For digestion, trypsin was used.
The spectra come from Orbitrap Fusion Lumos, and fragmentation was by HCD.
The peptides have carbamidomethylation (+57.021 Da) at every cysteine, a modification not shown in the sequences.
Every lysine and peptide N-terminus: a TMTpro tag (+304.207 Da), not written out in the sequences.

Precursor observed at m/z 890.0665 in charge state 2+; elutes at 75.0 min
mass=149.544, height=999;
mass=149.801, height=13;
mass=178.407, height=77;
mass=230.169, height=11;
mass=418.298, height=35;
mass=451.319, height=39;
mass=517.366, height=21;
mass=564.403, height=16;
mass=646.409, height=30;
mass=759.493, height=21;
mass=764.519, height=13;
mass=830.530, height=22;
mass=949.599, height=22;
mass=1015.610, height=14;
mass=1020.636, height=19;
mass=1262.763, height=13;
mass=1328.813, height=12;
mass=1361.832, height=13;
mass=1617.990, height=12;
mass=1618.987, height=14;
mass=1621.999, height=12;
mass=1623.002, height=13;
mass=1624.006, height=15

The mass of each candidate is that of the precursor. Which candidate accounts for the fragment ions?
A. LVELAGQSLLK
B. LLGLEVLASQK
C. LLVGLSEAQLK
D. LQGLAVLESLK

A, which is LVELAGQSLLK. The counts of b and y ions that match are 14 for A, 6 for B, 5 for C and 5 for D.

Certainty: confident
Labelled peaks: 418.298 (b(1)), 451.319 (y(1)), 517.366 (b(2)), 564.403 (y(2)), 646.409 (b(3)), 759.493 (b(4)), 764.519 (y(4)), 830.530 (b(5)), 949.599 (y(6)), 1015.610 (b(7)), 1020.636 (y(7)), 1262.763 (y(9)), 1328.813 (b(10)), 1361.832 (y(10))